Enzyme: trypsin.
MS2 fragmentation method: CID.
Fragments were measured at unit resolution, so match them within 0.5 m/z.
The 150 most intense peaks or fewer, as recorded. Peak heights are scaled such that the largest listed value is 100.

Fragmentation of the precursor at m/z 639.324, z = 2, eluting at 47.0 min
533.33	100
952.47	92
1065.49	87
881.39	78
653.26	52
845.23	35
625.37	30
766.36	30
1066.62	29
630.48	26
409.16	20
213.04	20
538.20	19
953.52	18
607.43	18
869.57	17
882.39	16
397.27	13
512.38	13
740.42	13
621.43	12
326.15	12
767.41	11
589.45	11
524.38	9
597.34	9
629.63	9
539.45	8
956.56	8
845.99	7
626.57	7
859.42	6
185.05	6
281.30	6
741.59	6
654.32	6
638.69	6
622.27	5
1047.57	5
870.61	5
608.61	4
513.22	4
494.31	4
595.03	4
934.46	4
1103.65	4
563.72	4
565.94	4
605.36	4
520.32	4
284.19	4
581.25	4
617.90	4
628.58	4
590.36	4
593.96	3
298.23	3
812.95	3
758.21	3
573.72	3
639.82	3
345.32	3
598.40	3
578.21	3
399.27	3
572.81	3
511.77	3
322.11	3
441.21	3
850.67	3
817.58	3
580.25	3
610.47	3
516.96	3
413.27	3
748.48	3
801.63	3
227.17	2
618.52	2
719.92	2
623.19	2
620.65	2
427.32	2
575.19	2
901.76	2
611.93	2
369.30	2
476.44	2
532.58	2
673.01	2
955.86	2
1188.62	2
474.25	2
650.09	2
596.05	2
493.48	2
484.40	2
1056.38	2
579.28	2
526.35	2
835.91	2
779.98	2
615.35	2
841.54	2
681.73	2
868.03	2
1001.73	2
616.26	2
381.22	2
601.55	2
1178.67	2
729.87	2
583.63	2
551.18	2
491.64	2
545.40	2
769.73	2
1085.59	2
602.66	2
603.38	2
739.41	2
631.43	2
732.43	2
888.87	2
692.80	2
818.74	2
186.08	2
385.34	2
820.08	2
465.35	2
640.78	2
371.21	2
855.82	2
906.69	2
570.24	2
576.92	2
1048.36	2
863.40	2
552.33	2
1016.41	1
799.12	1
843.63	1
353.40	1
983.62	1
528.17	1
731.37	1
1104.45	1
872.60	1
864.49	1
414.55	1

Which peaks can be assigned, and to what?
322.11: y2 +M[Oxidation]R | 409.16: y3 +S | 538.20: y4 +E | 653.26: y5 +D | 766.36: y6 +L | 881.39: y7 +D | 952.47: y8 +A | 1065.49: y9 +I | 533.33: y9^2 | 213.04: b2 +VI | 326.15: b3 +I | 397.27: b4 +A | 512.38: b5 +D | 625.37: b6 +L | 740.42: b7 +D | 869.57: b8 +E | 956.56: b9 +S | 1103.65: b10 +M[Oxidation] | 934.46: y8-H2O | 1047.57: y9-H2O | 524.38: y9-H2O^2 | 494.31: b5-H2O | 607.43: b6-H2O | 298.23: a3 | 369.30: a4 | 630.48: prec-H2O^2 | 513.22: b5 isotope | 608.61: b6-H2O isotope | 654.32: y5 isotope | 741.59: b7 isotope | 767.41: y6 isotope | 870.61: b8 isotope | 882.39: y7 isotope | 953.52: y8 isotope | 1066.62: y9 isotope

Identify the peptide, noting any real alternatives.
#1 VIIADLDESM[Oxidation]R	99%

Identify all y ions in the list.
y2, y3, y4, y5, y6, y7, y8 and y9.

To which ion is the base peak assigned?
The peak at m/z 533.33 is the ion y9^2, which here means the last 9 residues (IADLDESMR), charge 2+.

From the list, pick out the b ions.
b2, b3, b4, b5, b6, b7, b8, b9 and b10.

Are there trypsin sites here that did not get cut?
No missed cleavages.